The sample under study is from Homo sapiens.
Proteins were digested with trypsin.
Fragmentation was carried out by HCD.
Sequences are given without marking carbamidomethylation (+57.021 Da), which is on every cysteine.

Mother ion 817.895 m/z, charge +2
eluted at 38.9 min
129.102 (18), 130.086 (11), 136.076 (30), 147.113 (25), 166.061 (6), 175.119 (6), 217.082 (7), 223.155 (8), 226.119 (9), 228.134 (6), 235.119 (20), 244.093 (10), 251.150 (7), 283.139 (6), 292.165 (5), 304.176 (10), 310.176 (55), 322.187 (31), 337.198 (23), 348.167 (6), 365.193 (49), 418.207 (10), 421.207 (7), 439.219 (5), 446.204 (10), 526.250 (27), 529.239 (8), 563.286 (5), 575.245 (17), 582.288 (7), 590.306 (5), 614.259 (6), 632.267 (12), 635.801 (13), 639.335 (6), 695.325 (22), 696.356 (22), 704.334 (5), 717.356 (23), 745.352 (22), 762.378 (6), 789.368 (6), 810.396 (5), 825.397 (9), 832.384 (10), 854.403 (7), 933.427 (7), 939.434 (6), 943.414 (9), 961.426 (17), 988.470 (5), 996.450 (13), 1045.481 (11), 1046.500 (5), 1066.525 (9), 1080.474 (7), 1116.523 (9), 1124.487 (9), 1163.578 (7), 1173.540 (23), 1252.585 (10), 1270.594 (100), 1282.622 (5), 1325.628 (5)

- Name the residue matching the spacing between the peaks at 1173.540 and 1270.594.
  The distance between the peaks is 97.054, which fits the residue mass of proline (P), 97.053.

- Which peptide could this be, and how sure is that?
  1) [Carbamyl]-AIHPGAGYEGISEYK - 99%

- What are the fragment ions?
  129.102 -> y1-H2O, 130.086 -> y1-NH3, 136.076 -> imm(Y), 147.113 -> y1, 217.082 -> int SE, 223.155 -> int IH-CO, 226.119 -> int PGA, 228.134 -> b2, 235.119 -> int HP, 251.150 -> int IH, 283.139 -> int PGAG, 292.165 -> y2-H2O, 310.176 -> y2, 337.198 -> a3, 365.193 -> b3, 421.207 -> y3-H2O, 439.219 -> y3, 446.204 -> int PGAGY, 526.250 -> y4, 575.245 -> int PGAGYE, 590.306 -> b6, 635.801 -> y12++, 639.335 -> y5, 695.325 -> y13-H2O++, 696.356 -> y6, 704.334 -> y13++, 810.396 -> b8, 825.397 -> y7, 939.434 -> b9, 988.470 -> y8, 996.450 -> b10, 1045.481 -> y9, 1116.523 -> y10, 1173.540 -> y11, 1252.585 -> y12-H2O, 1270.594 -> y12, 1325.628 -> b13

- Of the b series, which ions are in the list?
  b2, b3, b6, b8, b9, b10 and b13.